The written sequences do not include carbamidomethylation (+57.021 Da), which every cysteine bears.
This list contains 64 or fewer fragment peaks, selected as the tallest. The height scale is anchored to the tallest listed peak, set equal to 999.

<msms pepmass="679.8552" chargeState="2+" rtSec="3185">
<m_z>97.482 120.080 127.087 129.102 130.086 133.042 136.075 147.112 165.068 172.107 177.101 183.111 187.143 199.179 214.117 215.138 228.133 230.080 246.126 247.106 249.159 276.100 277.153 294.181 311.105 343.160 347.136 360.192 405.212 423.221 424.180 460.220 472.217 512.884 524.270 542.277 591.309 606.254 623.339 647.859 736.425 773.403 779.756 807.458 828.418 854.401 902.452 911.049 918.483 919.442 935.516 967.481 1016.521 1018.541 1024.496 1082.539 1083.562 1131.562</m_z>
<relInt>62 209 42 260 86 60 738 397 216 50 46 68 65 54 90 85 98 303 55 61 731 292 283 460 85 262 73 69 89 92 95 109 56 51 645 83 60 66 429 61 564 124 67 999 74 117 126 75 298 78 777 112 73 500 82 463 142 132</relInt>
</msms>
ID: LYM(+15.99)QAIVTEFK - 0.99
Error: +0.5 ppm | Share of listed intensity explained: 69% | Bond coverage: 9 of 10 | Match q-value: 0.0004 | Taxon: Paramecium tetraurelia | Neutral mass: 1357.696 Da | Residues whose order the peaks leave open: L1-Y2
Fragment matches:
- y7, 807.458
- y8, 935.516
- immonium Y, 136.075
- a2, 249.159
- y4, 524.270
- y6, 736.425
- y9, 1082.539
- y2, 294.181
- y5, 623.339
- y1, 147.112
- b8-H2O, 918.483
- internal-M(+15.99)Q, 276.100
- b2, 277.153
- y1-H2O, 129.102
- immonium F, 120.080
- internal-M(+15.99)QAI, 460.220
- y3, 423.221
- y3-H2O, 405.212
- y1-NH3, 130.086
- internal-YM(+15.99), 311.105
- internal-M(+15.99)QA, 347.136
- b3-CH4SO, 360.192
- b5-NH3, 606.254

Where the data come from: The sample was obtained from Paramecium tetraurelia. The study asks how the Paramecium PiggyMac (Pgm) domesticated transposase and its PgmL partners are targeted during programmed DNA elimination. Proximity labelling proteomes of Pgm and PgmL4a revealed condensin I subunits, and immunoprecipitations of a developmental condensin tested its physical links to the cleavage machinery. Digestion enzyme: trypsin. Note that the instrument was timsTOF Pro 2.